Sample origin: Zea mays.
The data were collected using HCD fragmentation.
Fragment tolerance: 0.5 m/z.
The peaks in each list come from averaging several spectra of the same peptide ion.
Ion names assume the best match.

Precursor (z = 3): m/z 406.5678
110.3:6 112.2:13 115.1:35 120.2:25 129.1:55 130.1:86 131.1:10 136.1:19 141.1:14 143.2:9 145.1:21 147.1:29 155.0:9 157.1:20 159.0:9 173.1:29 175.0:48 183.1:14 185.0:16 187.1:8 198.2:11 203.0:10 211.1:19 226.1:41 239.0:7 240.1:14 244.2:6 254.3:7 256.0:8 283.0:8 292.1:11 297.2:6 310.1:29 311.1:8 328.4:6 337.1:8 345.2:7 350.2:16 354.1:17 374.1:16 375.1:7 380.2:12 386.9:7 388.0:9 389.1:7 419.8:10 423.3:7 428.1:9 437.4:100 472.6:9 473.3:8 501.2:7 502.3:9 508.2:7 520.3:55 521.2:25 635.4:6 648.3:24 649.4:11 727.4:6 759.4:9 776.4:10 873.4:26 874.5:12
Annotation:
m/z 147.1: y1
m/z 310.1: y2
m/z 423.3: y3
m/z 520.3: y4
m/z 648.3: y5
m/z 776.4: y6
m/z 873.4: y7
m/z 437.4: y7++
m/z 472.6: y8++
m/z 508.2: y9++
m/z 203.0: b2
m/z 345.2: b4
m/z 129.1: y1-H2O
m/z 502.3: y4-H2O
m/z 759.4: y6-NH3
m/z 185.0: b2-H2O
m/z 256.0: b3-H2O
m/z 175.0: a2
m/z 292.1: y2-H2O or y7+++
m/z 136.1: imm(Y)
m/z 521.2: y4 isotope
m/z 649.4: y5 isotope
m/z 874.5: y7 isotope
Plausible peptides:
  TTAAPQKPLYK - 0.99
Chemical formula: C56H92N14O16
Intensity explained: 48%